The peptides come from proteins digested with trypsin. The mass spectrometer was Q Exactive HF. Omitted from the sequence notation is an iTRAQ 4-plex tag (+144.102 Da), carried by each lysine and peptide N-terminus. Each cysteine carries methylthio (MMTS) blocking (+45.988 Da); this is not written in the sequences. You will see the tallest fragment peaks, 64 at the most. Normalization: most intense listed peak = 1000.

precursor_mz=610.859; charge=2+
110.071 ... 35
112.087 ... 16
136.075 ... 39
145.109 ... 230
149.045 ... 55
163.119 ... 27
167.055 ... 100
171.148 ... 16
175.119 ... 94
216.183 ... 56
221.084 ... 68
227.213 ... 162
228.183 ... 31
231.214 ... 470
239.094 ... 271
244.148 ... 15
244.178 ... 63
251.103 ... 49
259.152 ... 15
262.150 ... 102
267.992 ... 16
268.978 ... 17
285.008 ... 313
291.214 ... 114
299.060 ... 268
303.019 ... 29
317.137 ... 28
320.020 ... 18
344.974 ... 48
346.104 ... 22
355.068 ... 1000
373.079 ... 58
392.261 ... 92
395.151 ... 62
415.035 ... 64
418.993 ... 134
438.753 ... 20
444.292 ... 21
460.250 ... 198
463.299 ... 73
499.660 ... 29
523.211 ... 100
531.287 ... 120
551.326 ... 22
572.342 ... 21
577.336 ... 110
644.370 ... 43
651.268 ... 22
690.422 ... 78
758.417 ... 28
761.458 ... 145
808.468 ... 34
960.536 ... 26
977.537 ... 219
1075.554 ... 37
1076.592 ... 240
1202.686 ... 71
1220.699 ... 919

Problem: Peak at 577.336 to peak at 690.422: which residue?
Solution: Between the peaks lies a gap of 113.086, matching leucine or isoleucine (L/I), for which the residue mass is 113.084.

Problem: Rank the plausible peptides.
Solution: VTDALNATK, 99%

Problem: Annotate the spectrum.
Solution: 1220.70 -> precursor, 145.11 -> whole tag, 977.54 -> y8, 460.25 -> b3, 761.46 -> y6, 531.29 -> b4, 291.21 -> y1, 577.34 -> y4, 392.26 -> y2, 690.42 -> y5, 463.30 -> y3, 244.18 -> b1, 216.18 -> a1, 644.37 -> b5, 758.42 -> b6, 438.75 -> y7++

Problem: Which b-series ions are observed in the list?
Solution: b1, b3, b4, b5 and b6.

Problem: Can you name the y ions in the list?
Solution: y1, y2, y3, y4, y5, y6, y7 and y8.